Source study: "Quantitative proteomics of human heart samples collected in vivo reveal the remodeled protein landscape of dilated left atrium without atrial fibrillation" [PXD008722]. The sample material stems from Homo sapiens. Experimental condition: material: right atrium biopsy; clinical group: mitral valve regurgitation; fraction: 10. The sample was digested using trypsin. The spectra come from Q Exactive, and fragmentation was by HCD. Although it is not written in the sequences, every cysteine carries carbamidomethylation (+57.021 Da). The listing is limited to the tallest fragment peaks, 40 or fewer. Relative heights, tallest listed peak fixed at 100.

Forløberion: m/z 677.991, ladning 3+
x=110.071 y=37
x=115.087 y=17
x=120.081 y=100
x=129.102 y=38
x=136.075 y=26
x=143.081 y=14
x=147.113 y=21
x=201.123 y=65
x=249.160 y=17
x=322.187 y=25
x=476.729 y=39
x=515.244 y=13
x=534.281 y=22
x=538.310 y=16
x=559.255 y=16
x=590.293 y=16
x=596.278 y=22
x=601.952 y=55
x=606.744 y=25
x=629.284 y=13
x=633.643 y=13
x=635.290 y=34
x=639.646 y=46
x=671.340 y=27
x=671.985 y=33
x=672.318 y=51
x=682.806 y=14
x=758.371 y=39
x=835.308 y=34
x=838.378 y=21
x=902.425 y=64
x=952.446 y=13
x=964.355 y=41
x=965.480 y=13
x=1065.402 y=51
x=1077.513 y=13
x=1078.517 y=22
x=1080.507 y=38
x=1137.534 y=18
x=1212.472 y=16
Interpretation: DLPWRPAEDGHSHACRK
Match confidence: 0.99
Theoretical neutral mass: 2030.9493 Da
Bond coverage: 10 of 16
Taxon: Homo sapiens
Observed mass: 2030.951 Da
Order not fixed by the main ion series: P3-R5, P6-E8, A14-R16
Assigned peaks: 147.113 -> y(1) +K | 534.281 -> y(4) +ACR | 671.340 -> y(5) +H | 758.371 -> y(6) +S | 952.446 -> y(8) +GH | 476.729 -> y(8)++ | 682.806 -> y(12)++ | 902.425 -> y(15)++ +PWR | 601.952 -> y(15)+++ | 639.646 -> y(16)+++ +L | 965.480 -> b(8) | 1080.507 -> b(9) +D | 1137.534 -> b(10) +G | 129.102 -> y(1)-H2O | 629.284 -> b(11)-NH3++ | 201.123 -> a(2) | 671.985 -> parent-H2O+++ | 672.318 -> parent-NH3+++ | 110.071 -> imm. H